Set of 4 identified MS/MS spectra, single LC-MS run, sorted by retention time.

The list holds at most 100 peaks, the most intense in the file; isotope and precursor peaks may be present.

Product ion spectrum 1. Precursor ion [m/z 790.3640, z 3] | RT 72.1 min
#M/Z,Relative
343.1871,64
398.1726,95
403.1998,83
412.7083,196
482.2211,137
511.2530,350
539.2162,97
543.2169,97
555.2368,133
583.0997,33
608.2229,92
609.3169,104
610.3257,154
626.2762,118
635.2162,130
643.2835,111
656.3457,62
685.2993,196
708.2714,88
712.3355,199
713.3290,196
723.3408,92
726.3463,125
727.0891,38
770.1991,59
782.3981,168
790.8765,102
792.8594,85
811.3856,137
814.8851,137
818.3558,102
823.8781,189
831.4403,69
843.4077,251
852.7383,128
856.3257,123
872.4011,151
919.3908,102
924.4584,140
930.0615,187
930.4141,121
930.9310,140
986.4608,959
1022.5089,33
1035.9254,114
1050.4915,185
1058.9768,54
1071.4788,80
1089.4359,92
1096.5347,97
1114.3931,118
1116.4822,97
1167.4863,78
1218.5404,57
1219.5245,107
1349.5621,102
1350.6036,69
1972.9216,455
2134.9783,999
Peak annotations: b3 = 398.1726, b4 = 511.2530, b5 = 626.2762, y6 = 723.3408, y13++ = 726.3463, b14++ = 823.8781, y15++ = 872.4011, y17++ = 986.4608, y18-H2O++ = 1058.9768, b10 = 1218.5404, b11 = 1349.5621, y18 = 2134.9783
Sequence: SFYIDYEGDKMPLSDNFTAR
Certainty: 0.90

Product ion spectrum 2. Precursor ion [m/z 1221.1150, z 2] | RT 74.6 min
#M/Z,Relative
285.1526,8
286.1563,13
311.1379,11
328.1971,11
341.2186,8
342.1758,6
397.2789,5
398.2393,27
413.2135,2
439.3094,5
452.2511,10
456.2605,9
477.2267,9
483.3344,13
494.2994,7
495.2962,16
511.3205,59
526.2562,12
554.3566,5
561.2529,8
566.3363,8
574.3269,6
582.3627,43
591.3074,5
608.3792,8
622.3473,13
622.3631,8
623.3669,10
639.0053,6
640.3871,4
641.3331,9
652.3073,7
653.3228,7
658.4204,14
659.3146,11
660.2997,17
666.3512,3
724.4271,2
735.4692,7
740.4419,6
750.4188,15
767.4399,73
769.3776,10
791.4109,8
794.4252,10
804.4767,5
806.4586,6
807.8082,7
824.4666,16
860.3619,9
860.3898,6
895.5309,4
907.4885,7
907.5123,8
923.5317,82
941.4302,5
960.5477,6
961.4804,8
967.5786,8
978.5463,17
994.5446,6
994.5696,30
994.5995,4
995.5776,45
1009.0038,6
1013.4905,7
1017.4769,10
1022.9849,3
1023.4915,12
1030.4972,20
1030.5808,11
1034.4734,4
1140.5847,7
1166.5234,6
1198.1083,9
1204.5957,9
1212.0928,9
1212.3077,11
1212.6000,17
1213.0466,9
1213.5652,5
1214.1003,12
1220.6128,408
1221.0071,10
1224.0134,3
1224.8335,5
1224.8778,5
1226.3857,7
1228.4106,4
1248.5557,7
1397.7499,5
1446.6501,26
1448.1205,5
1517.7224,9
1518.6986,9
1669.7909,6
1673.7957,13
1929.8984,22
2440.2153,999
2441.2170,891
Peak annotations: b3 = 285.1526, internal NLI = 341.2186, internal GQGV = 342.1758, b4 = 398.2393, b5-NH3 = 494.2994, b5 = 511.3205, y4-H2O = 526.2562, b6 = 582.3627, b7-NH3 = 622.3473, y5 = 659.3146, b8-NH3 = 750.4188, b8 = 767.4399, b9-H2O = 806.4586, b9 = 824.4666, y7 = 860.3898, a10 = 895.5309, b10 = 923.5317, b11 = 994.5696, b11 iso1 = 995.5776, y20-NH3++ = 1013.4905, y9 = 1030.4972, precursor-NH3++ = 1212.0928, precursor-NH3++ iso1 = 1212.6000, precursor++ = 1220.6128, y11 = 1248.5557, y13 = 1446.6501, y14 = 1517.7224, y16 = 1673.7957, y19 = 1929.8984, precursor = 2440.2153, precursor iso1 = 2441.2170
Sequence: GNLIIAGQGVAPTSMGLSNDFSYK as its M+1 isotope
Certainty: 0.90

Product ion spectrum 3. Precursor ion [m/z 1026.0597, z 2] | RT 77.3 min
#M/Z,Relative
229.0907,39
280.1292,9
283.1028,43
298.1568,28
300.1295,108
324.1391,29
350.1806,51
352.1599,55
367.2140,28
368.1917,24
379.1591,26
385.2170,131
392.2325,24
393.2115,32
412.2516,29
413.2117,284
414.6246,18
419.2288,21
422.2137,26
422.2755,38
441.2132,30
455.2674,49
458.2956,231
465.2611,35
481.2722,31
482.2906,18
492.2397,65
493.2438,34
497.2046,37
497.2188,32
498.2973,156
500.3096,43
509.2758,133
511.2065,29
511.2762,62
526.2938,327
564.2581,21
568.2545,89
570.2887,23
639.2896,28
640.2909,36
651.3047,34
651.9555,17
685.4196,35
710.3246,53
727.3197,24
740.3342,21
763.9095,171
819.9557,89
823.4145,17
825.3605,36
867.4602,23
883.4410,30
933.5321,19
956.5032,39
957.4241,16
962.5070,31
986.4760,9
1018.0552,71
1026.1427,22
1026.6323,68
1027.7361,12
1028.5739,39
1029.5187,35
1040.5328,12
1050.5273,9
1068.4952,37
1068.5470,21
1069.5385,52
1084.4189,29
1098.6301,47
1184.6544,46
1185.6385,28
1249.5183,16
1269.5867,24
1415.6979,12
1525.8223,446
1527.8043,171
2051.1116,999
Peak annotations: b3-NH3 = 283.1028, b3 = 300.1295, a4 = 385.2170, b4 = 413.2117, internal LIPM = 455.2674, y4 = 458.2956, b5-NH3 = 509.2758, b5 = 526.2938, y6 = 685.4196, y15++ = 819.9557, b8 = 867.4602, y17++ = 933.5321, y11 = 1184.6544, y14 = 1525.8223, precursor = 2051.1116
Sequence: ANNLIPMLSAGFHNIPLTK
Certainty: 0.90

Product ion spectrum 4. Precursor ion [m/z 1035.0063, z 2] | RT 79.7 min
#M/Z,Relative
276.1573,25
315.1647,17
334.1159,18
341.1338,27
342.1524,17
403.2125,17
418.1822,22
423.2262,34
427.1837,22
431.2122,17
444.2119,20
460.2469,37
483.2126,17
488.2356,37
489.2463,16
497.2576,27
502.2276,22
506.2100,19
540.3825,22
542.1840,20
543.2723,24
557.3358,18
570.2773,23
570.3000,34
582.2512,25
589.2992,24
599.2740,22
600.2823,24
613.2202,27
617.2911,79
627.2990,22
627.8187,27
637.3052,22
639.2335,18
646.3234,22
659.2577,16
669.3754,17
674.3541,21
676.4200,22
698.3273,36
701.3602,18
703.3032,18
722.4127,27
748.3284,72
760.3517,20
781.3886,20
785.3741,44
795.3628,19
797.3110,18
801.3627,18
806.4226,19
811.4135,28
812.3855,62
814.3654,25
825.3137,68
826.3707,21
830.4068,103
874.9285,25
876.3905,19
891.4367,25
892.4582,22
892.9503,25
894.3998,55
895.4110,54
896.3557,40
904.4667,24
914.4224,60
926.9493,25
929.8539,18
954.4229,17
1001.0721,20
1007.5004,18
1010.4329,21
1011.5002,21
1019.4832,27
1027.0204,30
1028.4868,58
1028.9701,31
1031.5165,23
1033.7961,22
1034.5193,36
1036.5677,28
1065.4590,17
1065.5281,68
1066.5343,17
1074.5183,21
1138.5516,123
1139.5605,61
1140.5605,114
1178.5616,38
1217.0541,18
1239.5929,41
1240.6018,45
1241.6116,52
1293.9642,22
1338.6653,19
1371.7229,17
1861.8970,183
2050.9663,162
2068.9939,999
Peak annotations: a5 = 589.2992, b5-H2O = 599.2740, b5 = 617.2911, y5 = 698.3273, y6 = 811.4135, b7-H2O = 812.3855, b7 = 830.4068, y15++ = 891.4367, b8-NH3 = 914.4224, b9 = 1028.4868, y9 = 1138.5516, y9 iso1 = 1139.5605, y10 = 1239.5929, b11-H2O = 1240.6018, b11-H2O iso1 = 1241.6116, y11 = 1338.6653, precursor = 2068.9939
Sequence: WTSLENVTPTELDNFFR
Certainty: 0.99

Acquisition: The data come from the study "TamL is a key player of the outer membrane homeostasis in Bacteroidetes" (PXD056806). Species: Flavobacterium johnsoniae. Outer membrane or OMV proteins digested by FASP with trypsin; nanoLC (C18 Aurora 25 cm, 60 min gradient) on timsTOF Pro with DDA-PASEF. The sample: medium: CYE medium. The sample was digested using trypsin. Acquisition instrument: timsTOF Pro.